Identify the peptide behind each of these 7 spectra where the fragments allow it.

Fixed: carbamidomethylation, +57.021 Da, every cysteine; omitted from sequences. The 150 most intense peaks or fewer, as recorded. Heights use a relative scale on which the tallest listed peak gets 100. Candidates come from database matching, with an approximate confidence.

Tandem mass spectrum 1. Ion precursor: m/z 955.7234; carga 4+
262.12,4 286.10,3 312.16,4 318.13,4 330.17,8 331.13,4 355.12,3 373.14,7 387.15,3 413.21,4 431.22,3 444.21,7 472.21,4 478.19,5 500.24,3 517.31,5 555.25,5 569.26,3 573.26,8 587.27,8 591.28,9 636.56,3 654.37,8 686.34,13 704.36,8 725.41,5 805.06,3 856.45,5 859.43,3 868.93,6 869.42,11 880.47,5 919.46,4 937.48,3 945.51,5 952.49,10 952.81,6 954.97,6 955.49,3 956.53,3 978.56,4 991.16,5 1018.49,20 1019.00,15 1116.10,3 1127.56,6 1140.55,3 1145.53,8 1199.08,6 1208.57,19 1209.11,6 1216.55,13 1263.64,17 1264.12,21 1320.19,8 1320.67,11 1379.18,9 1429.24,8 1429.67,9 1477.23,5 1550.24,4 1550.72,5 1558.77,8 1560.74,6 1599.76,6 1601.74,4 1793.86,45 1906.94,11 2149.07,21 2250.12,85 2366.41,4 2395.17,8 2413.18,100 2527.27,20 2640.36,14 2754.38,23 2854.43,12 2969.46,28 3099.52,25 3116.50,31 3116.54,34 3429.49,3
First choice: ITDTSSVFNTDLLYTIELGHGLNVAECMAHSALAR
Estimated confidence: firm, 99%
Assignments: 262.12 [int FN]; 312.16 [b3-18]; 318.13 [int TDT]; 330.17 [b3]; 331.13 [int NTD]; 413.21 [b4-18]; 431.22 [b4]; 444.21 [int NTDL]; 478.19 [int FNTD]; 500.24 [b5-18]; 517.31 [y5]; 573.26 [y10^2]; 587.27 [b6-18]; 654.37 [y6]; 686.34 [b7-18]; 704.36 [b7]; 725.41 [y7]; 805.06 [y22^3]; 856.45 [y8]; 868.93 [y16^2]; 880.47 [y24^3]; 952.49 [y26^3]; 1018.49 [y19^2]; 1019.00 [y19^2 13C]; 1145.53 [y10]; 1216.55 [y11]; 1263.64 [y23^2]; 1320.19 [y24^2]; 1429.67 [y13]; 1550.24 [y28-17^2]; 1558.77 [y28^2]; 1599.76 [y15]; 1793.86 [y17]; 1906.94 [y18]; 2149.07 [y20]; 2250.12 [y21]; 2395.17 [y22-18]; 2413.18 [y22]; 2754.38 [y25]; 2969.46 [y27]; 3099.52 [y28-17]; 3116.54 [y28]

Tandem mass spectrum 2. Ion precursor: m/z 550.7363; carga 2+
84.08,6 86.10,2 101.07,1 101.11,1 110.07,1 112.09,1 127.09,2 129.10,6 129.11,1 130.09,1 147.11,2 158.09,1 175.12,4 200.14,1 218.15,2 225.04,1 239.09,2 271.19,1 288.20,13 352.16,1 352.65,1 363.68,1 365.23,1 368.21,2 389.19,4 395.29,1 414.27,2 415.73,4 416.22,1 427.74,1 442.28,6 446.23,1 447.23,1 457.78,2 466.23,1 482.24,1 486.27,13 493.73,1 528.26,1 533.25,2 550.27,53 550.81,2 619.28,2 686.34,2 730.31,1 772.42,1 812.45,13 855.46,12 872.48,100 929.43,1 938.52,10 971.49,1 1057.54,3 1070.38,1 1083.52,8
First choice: no confident match

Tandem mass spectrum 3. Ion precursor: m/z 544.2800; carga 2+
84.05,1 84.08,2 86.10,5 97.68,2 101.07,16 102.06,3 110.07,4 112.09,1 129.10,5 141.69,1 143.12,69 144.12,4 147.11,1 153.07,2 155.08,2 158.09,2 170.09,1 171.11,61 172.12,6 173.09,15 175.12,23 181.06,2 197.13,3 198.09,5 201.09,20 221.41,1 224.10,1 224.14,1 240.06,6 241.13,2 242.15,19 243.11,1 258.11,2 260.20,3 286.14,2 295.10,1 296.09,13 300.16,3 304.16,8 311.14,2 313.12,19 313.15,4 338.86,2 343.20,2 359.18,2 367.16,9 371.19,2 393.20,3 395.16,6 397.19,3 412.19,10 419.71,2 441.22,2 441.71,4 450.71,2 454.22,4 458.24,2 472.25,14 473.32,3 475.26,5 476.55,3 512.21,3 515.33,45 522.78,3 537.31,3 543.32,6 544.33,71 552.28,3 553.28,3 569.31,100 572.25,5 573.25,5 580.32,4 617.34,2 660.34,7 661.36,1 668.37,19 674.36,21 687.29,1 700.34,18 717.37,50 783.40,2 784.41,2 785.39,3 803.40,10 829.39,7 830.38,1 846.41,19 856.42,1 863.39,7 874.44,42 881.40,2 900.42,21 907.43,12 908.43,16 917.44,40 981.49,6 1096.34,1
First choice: not identified

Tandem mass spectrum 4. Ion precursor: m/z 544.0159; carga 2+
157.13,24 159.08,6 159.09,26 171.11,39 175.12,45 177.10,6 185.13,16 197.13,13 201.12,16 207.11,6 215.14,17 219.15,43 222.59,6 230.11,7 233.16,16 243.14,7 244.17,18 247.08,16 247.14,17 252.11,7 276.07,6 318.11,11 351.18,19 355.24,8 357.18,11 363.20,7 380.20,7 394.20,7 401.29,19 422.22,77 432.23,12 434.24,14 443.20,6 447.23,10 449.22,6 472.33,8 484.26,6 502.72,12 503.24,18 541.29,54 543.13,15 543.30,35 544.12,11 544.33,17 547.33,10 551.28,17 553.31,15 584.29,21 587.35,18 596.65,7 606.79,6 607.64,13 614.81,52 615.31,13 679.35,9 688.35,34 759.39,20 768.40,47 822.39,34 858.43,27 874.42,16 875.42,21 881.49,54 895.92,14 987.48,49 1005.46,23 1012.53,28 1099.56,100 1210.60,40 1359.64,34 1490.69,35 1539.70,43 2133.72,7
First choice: no reliable match

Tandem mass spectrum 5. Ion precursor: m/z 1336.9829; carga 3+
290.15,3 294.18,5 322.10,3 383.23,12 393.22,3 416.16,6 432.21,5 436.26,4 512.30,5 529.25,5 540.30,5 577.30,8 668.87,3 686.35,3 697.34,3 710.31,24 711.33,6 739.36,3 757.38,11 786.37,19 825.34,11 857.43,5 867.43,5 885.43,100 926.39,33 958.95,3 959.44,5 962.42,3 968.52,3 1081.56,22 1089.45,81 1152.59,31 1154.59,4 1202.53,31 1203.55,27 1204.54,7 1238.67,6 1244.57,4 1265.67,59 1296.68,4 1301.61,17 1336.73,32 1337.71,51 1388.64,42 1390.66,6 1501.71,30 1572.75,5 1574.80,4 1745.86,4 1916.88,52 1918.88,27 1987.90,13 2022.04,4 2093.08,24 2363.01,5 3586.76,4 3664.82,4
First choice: ALAHFMDVPVAIAPTIASTDAPCSALSVIYTDSGEFDR
Estimated confidence: firm, 99%
Assignments: 290.15 [y2]; 383.23 [int IAPT]; 393.22 [b4]; 416.16 [int APCS]; 512.30 [a5]; 529.25 [int PCSAL]; 540.30 [b5]; 668.87 [b13^2]; 710.31 [y6]; 786.37 [b7]; 825.34 [y7]; 857.43 [a8]; 867.43 [b8-18]; 885.43 [b8]; 926.39 [y8]; 958.95 [y17^2]; 1081.56 [b10]; 1089.45 [y9]; 1152.59 [b11]; 1202.53 [y10]; 1265.67 [b12]; 1301.61 [y11]; 1388.64 [y12]; 1501.71 [y13]; 1572.75 [y14]; 1916.88 [y17]; 1987.90 [y18]; 2022.04 [b20]; 2093.08 [b21]

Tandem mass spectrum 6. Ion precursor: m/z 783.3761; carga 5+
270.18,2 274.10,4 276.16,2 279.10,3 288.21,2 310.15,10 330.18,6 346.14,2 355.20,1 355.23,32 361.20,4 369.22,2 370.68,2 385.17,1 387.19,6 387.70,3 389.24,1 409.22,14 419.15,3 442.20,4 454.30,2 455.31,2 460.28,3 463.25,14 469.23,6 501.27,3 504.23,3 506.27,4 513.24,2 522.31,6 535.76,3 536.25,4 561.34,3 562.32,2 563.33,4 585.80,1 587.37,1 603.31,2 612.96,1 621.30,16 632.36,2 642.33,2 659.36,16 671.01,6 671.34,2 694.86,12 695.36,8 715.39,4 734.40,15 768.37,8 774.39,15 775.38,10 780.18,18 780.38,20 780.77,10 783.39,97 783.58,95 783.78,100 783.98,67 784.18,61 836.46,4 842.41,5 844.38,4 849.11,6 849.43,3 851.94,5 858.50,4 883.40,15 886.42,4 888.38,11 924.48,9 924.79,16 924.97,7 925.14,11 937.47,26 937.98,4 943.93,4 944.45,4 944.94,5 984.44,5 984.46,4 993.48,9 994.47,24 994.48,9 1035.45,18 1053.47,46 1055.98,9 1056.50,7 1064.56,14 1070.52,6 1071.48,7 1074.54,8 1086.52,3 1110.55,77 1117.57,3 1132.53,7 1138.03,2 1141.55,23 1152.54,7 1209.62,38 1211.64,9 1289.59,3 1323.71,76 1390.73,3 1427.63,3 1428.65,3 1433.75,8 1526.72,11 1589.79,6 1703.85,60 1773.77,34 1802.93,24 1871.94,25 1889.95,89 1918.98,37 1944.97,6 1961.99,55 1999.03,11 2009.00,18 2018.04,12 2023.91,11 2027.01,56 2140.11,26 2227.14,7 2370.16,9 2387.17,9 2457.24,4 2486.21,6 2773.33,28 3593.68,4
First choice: YRENRPGYPAIAISDVSHISCVGNDFGYDHIFSR
Estimated confidence: firm, 98%
Assignments: 279.10 [int YD]; 330.18 [y5^2]; 387.19 [int AISD]; 387.70 [y6^2]; 409.22 [y3]; 469.23 [y7^2]; 501.27 [b13^3]; 522.31 [y4]; 642.33 [y5-17]; 659.36 [y5]; 694.86 [b12^2]; 695.36 [b12^2 13C]; 774.39 [y6]; 924.79 [b25^3]; 937.47 [y7]; 943.93 [y16^2]; 994.47 [y8]; 1055.98 [y18^2]; 1141.55 [y9]; 1289.59 [y23-18^2]; 1427.63 [y12]; 1428.65 [y12 13C]; 1526.72 [y13]; 1703.85 [b15]; 1773.77 [y15]; 1802.93 [b16]; 1871.94 [b17-18]; 1889.95 [b17]; 1999.03 [a18]; 2009.00 [b18-18]; 2023.91 [y17]; 2027.01 [b18]; 2140.11 [b19]; 2227.14 [b20]; 2370.16 [b21-17]; 2387.17 [b21]; 2486.21 [b22]; 3593.68 [y32]

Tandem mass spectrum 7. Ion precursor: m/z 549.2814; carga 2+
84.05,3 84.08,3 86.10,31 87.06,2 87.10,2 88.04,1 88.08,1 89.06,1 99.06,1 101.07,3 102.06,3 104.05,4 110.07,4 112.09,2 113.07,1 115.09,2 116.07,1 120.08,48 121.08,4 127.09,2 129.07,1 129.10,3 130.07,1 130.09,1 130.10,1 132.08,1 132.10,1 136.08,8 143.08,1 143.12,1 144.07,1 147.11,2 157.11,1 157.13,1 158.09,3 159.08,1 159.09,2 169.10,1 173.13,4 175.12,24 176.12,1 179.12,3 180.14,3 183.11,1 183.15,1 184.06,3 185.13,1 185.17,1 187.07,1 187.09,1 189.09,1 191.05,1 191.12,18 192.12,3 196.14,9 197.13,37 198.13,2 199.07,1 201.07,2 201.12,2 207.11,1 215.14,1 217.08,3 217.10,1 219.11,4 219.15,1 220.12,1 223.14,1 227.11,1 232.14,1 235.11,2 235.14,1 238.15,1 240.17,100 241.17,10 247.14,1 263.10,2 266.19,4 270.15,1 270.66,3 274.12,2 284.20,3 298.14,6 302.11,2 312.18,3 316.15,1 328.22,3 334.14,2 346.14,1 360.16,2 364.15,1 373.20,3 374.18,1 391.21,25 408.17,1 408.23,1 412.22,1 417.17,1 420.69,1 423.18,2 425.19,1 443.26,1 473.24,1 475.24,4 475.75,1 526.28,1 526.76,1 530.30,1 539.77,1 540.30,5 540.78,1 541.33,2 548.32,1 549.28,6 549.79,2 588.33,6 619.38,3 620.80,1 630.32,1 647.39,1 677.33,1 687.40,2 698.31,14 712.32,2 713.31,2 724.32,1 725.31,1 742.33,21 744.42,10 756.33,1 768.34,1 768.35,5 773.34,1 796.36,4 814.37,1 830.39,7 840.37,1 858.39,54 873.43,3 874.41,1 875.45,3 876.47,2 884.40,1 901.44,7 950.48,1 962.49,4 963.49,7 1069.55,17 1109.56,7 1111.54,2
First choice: unknown

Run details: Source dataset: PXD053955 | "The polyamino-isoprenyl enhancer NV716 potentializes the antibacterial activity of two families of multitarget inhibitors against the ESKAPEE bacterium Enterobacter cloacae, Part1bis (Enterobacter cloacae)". The origin of the sample is Enterobacter cloacae. The protease used was trypsin. The experiment used Q Exactive Plus as its mass spectrometer. Fragment m/z values are singly charged equivalents where a charge could be assigned, and as recorded otherwise.